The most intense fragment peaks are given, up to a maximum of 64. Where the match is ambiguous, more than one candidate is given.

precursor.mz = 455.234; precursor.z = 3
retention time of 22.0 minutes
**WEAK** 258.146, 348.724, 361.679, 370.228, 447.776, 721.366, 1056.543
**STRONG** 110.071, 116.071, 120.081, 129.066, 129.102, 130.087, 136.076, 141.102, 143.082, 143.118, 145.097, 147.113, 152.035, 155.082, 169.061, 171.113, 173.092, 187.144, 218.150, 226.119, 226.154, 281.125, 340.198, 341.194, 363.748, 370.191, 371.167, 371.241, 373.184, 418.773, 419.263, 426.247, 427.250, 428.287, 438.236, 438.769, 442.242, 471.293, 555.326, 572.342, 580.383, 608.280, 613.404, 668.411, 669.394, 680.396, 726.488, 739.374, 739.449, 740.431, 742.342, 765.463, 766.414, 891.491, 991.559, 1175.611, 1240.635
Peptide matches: {"STTEELHKYQK": "90%"}
Mods: none
Molecular formula: C59H94N16O21
Monoisotopic mass: 1362.6779 Da
Intensity explained: 13%
Bond coverage: 3 of 10
Taxon: Homo sapiens
Residues whose order the peaks leave open: S1-T2, T3-K8, Y9-Q10
Fragment ions:
- 147.11: y1
- 438.24: y3
- 1175.61: y9
- 129.10: y1-H2O
- 130.09: y1-NH3
- 258.15: y2-NH3
- 1056.54: y8-H2O
- 110.07: immonium H
- 136.08: immonium Y

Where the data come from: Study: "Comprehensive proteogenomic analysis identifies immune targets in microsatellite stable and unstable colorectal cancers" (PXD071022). This one is from Homo sapiens. Sample conditions: material: primary tumor tissue (colon); clinical group: colorectal adenocarcinoma; extract: HLA class I peptides (W6/32 immunoprecipitation). Undigested sample; no protease applied. For these measurements the instrument was Orbitrap Ascend.